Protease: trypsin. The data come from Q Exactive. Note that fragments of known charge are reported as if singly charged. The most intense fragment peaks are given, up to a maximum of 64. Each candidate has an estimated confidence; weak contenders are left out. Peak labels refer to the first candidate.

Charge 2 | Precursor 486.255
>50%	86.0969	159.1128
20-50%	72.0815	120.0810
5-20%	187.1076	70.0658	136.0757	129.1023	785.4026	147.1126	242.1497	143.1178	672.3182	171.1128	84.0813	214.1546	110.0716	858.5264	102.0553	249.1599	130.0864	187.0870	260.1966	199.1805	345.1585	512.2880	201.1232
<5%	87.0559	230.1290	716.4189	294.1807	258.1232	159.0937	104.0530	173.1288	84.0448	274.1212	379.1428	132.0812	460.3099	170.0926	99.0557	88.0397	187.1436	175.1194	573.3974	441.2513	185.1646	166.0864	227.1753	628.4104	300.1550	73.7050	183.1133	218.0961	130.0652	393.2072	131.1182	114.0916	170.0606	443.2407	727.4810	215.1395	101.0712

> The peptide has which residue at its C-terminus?
Lysine (K).

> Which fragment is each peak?
imm(V) at 72.0815, imm(K-NH3) at 84.0813, imm(L/I) at 86.0969, imm(F) at 120.0810, y1-H2O at 129.1023, y1-NH3 at 130.0864, y1 at 147.1126, a2 at 159.1128, b2 at 187.1076, internal-LC(cam) at 274.1212, y2 at 294.1807, internal-LC(cam)A at 345.1585, internal-C(cam)AF at 379.1428, y6²⁺ at 393.2072, y3 at 441.2513, y4 at 512.2880, y5 at 672.3182, y6 at 785.4026

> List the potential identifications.
SVLC(cam)AFFK
Chance of being right: 99%
Alternatives: -